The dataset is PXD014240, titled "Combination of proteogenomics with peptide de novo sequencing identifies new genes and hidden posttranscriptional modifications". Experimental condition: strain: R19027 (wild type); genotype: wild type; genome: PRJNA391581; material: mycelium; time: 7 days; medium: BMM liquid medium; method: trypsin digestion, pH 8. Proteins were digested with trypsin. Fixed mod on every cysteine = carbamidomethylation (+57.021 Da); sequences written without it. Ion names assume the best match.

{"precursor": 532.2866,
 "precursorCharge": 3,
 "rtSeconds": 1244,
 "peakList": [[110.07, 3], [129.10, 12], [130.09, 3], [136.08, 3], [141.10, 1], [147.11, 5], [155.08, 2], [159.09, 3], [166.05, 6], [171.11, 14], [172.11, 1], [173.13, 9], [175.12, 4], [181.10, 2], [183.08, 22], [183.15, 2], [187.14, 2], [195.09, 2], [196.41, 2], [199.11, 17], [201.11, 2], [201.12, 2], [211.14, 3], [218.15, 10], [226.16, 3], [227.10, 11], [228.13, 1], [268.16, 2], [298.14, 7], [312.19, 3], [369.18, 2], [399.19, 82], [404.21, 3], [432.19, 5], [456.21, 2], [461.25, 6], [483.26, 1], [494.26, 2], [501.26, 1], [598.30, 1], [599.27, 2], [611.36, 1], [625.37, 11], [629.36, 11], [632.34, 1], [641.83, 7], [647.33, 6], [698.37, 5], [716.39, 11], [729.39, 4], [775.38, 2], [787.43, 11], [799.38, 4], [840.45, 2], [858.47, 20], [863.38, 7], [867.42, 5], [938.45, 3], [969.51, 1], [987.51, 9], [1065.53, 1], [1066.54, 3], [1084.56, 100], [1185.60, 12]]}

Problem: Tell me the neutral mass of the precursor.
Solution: Subtract 1.00728 from the m/z and multiply the result by 3: 1593.838 Da.

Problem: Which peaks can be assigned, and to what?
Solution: 129.10 y1-18, 130.09 y1-17, 147.11 y1, 171.11 int. PT-28, 172.11 a2, 181.10 int. PT-18, 183.08 b2-17, 183.15 int. LP-28, 199.11 int. PT, 201.12 y2-17, 211.14 int. LP, 218.15 y2, 226.16 int. PK, 227.10 int. PE, 298.14 int. PEA, 312.19 int. LPT, 369.18 int. PEAA, 404.21 y4, 456.21 int. PEAAS, 483.26 int. PKGEA, 494.26 y10^2, 611.36 y6-18, 629.36 y6, 641.83 y13^2, 698.37 y14^2, 716.39 y7, 787.43 y8, 840.45 y9-18, 858.47 y9, 969.51 y10-18, 987.51 y10, 1066.54 y11-18, 1084.56 y11, 1185.60 y12

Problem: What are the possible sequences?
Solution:
1. AQLPTPEAASPKGEAK | 99%

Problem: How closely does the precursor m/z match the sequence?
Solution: The computed m/z is 532.2860; the error is therefore +1.1 ppm.

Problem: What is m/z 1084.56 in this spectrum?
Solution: The peak at m/z 1084.56 comes from y11, that is, the last 11 residues (PEAASPKGEAK), charge 1+.

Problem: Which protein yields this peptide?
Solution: S-adenosyl-L-methionine-dependent methyltransferase (SMACR_06301, A0A8S8Z9E5), residues 7 to 22.

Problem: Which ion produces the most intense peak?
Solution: The peak at m/z 1084.56 belongs to y11, i.e. the last 11 residues (PEAASPKGEAK), charge 1+.